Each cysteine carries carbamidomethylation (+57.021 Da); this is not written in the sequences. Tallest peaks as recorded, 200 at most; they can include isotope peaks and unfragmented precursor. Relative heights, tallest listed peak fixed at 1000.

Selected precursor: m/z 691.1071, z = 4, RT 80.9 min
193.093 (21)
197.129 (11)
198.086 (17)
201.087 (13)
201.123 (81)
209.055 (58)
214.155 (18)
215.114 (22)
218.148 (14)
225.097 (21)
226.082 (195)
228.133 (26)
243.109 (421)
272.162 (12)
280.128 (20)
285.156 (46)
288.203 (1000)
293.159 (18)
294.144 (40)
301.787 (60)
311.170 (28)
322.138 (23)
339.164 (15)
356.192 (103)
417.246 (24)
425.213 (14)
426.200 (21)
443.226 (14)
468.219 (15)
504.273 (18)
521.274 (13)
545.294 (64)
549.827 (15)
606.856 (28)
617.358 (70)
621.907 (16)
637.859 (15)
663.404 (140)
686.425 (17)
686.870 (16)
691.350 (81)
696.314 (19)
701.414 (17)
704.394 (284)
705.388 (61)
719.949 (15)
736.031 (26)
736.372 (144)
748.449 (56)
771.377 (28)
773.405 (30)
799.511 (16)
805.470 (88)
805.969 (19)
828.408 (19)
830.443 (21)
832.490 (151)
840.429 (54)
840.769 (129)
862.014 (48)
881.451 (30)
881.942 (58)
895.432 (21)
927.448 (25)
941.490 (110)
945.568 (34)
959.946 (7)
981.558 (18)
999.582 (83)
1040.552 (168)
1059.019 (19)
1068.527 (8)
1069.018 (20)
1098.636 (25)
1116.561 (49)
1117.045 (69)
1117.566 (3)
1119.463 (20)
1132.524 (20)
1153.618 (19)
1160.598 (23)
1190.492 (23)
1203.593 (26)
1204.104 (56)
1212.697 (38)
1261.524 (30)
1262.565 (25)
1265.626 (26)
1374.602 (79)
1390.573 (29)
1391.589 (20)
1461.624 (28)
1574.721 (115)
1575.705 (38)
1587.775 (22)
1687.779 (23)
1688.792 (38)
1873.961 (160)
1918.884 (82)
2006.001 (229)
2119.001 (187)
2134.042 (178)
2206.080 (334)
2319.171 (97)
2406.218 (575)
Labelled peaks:
y2 +IR	288.203
y4 +TD	504.273
y5 +L	617.358
y6 +S	704.394
y7 +K	832.490
y8 +L	945.568
y11(2+) +EEA	637.859
y13(2+) +RD	773.405
y15(2+) +TD	881.451
y17 +MI	2006.001
y19 +AE	2206.080
y19(3+)	736.031
y20 +L	2319.171
y21 +S	2406.218
y21(2+)	1203.593
y22(3+) +I	840.429
b2 +NQ	243.109
b3 +I	356.192
b4 +S	443.226
y9-17	999.582
y18-18(2+)	1059.019
b2-18	225.097
b2-17	226.082
b3-17	339.164
b4-18	425.213
b4-17	426.200
a2	215.114
internal AE	201.087
internal IS	201.123
y22(3+) M+1	840.769
y21(2+) M+1	1204.104
Ranking:
1. NQISLAEMITDRDEEALKSLTDIR: 99%
PTMs: none; Calculated monoisotopic mass: 2760.3964 Da; Precursor mass error: +1.1 ppm; Intensity explained: 57%; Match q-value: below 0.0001; Neutral mass: 2760.399 Da

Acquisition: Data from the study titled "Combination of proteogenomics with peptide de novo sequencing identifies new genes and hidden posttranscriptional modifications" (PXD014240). Species sampled: Sordaria macrospora. Sample details: strain: R19027 (wild type); genotype: wild type; genome: PRJNA391581; material: mycelium; time: 7 days; medium: BMM liquid medium; method: trypsin digestion, pH 8. Proteins were subjected to digestion with trypsin.